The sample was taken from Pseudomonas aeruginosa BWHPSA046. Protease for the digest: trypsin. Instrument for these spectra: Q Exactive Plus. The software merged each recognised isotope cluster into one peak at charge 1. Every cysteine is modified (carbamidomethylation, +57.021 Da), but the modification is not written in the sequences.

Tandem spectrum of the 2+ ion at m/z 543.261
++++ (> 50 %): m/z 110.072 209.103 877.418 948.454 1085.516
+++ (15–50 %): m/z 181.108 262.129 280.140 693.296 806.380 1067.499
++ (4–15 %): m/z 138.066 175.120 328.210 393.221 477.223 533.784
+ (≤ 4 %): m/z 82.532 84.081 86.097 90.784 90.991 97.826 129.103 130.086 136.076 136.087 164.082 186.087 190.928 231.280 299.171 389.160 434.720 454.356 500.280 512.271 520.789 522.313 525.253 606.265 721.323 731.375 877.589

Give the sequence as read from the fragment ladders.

Given a precursor m/z of 543.261 and a charge of 2+, the neutral mass equals 1084.507 Da.

Series: y; read from: C-terminus; start: water plus a proton (19.018):
y1 175.120: +156.102 = R
y? 477.223: +302.103 = unidentified residues
y? 606.265: +129.042 = E
y? 693.296: +87.031 = S
y? 806.380: +113.084 = L/I
y? 877.418: +71.038 = A
y? 948.454: +71.036 = A
Whole peptide (MH+) minus the last y ion: 137.06 = H

b ions: N-terminus first, starting mass one proton (1.007):
b2 209.103: +208.096 = a gap consistent with A + H
b3 280.140: +71.037 = A
b4 393.221: +113.081 = L/I

That gives HAALSE(302.103 Da)R; these steps do not settle the rest. Each L may be isoleucine.

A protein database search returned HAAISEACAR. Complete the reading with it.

- AC[Carbamidomethyl]A: calculated 302.105, observed 302.103
The peptide's calculated mass is 1084.508 Da.

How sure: confident, 99%
Annotated peaks: {"86.097": "immonium L/I", "110.072": "immonium H", "175.120": "y1", "181.108": "a2", "209.103": "b2", "262.129": "b3-H2O", "280.140": "b3", "389.160": "y3-NH3", "393.221": "b4", "477.223": "y4", "606.265": "y5", "693.296": "y6", "806.380": "y7", "877.418": "y8", "948.454": "y9", "1085.516": "precursor"}